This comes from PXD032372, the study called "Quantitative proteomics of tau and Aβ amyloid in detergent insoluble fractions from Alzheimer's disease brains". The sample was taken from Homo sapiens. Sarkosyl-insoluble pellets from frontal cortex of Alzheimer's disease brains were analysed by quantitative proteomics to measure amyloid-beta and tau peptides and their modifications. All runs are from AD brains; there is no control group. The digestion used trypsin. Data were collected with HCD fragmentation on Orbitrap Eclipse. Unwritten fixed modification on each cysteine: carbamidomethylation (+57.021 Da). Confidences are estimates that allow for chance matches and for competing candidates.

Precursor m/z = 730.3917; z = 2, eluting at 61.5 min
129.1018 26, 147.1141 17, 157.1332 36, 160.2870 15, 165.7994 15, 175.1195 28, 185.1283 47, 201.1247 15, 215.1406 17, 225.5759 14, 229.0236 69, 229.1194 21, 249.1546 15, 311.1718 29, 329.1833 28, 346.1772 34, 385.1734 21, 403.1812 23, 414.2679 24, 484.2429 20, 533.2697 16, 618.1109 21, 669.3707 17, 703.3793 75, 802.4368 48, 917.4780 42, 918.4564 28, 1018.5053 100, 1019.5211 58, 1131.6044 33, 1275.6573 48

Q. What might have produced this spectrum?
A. LAGSLTDVAVETQR
Assignment confidence: 99%
Not ruled out: none found

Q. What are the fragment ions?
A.
m/z 157.1332: a2+
m/z 175.1195: y1+
m/z 185.1283: b2+
m/z 201.1247: int(SL)
m/z 215.1406: int(LT)
m/z 229.1194: int(VE)
m/z 311.1718: b4-H2O+
m/z 329.1833: b4+
m/z 533.2697: y4+
m/z 703.3793: y6+
m/z 802.4368: y7+
m/z 917.4780: y8+
m/z 1018.5053: y9+
m/z 1131.6044: y10+
m/z 1275.6573: y12+

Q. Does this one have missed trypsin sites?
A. No site was missed.

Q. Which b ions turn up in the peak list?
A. b2 and b4.

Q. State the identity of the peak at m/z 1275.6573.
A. m/z 1275.6573 = y12+; the last 12 residues (GSLTDVAVETQR), charge 1+.